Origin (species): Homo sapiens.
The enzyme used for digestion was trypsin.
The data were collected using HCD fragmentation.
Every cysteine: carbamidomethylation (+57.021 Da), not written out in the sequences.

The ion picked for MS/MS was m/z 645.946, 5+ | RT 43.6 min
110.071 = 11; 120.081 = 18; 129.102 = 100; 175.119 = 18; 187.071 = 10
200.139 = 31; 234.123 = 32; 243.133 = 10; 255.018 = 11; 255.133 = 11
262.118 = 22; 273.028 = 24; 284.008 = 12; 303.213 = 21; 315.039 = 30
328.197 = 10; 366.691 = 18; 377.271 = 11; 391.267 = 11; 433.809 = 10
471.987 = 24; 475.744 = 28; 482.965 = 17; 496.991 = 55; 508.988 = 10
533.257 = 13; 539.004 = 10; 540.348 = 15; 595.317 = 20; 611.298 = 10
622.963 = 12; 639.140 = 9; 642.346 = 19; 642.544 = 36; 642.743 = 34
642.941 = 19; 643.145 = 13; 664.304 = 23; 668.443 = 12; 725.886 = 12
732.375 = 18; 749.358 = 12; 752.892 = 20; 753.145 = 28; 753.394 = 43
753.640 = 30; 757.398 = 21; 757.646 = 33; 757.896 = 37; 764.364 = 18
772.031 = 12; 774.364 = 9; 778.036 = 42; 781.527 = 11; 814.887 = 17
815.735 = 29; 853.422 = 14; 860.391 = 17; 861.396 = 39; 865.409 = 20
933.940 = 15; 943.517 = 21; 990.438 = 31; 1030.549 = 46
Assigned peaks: 175.119 y1 +R, 303.213 y2 +K, 595.317 y4 +YE, 732.375 y5 +H, 366.691 y5(2+), 475.744 y7(2+) +FA, 533.257 y8(2+) +D, 664.304 y10(2+) +FD, 764.364 y12(2+) +SI, 814.887 y13(2+) +T, 865.409 y14(2+) +T, 933.940 y15(2+) +H, 622.963 y15(3+), 778.036 y19(3+), 815.735 y20(3+) +I, 853.422 y21(3+) +I, 200.139 b2 +AK, 328.197 b3 +Q, 540.348 b5 +VL, 668.443 b6 +K, 781.527 b7 +I, 391.267 b7(2+), 642.346 precursor-H2O(5+), 642.544 precursor-NH3(5+), 110.071 immonium H, 120.081 immonium F, 642.743 precursor-NH3(5+) M+1, 642.941 precursor-NH3(5+) M+2, 643.145 precursor-NH3(5+) M+3
Proposed peptide: AKQVLKIISSYKHTTSIFDDFAHYEKR, probability 99%
Modified residues: none
Elemental formula: C148H229N39O42
Intensity explained: 41%
Bond coverage: 17 of 26
Protein: YTH domain-containing family protein 1 (YTHDF1, Q9BYJ9)
Protein positions: 516-542
Measured neutral mass: 3224.694 Da